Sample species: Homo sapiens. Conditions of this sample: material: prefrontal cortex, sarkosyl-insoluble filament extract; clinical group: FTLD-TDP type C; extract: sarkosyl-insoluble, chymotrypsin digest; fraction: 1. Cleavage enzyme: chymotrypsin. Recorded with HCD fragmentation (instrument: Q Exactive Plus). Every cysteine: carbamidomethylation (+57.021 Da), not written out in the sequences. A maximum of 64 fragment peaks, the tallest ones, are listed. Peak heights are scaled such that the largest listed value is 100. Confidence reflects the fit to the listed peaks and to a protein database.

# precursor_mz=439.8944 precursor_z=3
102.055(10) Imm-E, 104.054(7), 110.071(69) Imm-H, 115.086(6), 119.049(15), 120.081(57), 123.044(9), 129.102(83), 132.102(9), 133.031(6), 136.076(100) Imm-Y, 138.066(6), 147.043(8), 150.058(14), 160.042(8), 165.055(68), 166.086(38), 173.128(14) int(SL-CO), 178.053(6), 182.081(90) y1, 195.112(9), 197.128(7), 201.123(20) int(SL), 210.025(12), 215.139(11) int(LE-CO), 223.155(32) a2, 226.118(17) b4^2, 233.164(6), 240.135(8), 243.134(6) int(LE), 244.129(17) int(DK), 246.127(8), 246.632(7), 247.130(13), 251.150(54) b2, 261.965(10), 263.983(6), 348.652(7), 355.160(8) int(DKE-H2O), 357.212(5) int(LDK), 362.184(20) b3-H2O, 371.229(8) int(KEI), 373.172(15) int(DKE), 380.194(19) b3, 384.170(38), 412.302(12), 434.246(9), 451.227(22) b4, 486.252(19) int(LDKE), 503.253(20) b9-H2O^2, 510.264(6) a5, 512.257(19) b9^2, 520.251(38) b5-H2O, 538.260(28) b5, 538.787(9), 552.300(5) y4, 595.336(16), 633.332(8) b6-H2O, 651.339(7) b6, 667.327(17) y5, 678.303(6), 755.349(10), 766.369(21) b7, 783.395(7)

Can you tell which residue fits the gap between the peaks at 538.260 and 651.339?
That is a gap of 113.079, so it matches leucine or isoleucine (L/I) (residue mass 113.084).

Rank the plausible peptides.
HLEASLDKEIY
Posterior probability: 0.90
Close rivals: HLEASLDKELY (prob. 0.10)
The I/L forms fit the peaks equally well.

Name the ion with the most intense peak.
You are looking at Imm-Y at m/z 136.076, which corresponds to the immonium ion of tyrosine.

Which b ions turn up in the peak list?
b2, b3, b4, b5, b6, b7 and b9.